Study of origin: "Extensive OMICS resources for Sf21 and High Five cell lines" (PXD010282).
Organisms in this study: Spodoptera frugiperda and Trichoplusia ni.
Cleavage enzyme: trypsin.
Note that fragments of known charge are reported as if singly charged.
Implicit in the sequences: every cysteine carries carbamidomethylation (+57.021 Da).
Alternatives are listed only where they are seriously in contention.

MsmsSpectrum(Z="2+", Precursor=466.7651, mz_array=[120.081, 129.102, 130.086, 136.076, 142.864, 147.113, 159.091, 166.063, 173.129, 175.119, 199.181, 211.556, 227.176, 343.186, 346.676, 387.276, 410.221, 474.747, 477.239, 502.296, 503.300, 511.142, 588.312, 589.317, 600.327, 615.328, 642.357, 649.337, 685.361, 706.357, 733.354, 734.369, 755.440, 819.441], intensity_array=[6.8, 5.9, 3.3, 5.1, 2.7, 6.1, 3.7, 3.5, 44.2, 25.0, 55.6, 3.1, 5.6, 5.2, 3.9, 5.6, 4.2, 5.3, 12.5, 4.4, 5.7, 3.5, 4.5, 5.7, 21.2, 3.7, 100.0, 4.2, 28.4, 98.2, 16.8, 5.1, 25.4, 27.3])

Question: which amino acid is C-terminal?
Residue: arginine (R).

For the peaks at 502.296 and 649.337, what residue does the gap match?
Between the peaks lies a gap of 147.041, matching methionine (M) with oxidation, for which the residue mass is 147.035.

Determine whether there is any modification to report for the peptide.
Yes, record oxidation on M4.

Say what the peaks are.
m/z 175.119: y1
m/z 387.276: y3
m/z 502.296: y4
m/z 649.337: y5
m/z 706.357: y6
m/z 819.441: y7
m/z 410.221: y7^2
m/z 227.176: b2
m/z 642.357: y6-CH4SO
m/z 755.440: y7-CH4SO
m/z 199.181: a2

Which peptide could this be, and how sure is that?
LLGM[Oxidation]DLVR, 0.99

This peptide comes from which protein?
Secernin-3 (LOC118266113, A0A9R0EHR0, Spodoptera frugiperda), residues 111 to 118; it is shared, with other genes numbering 1.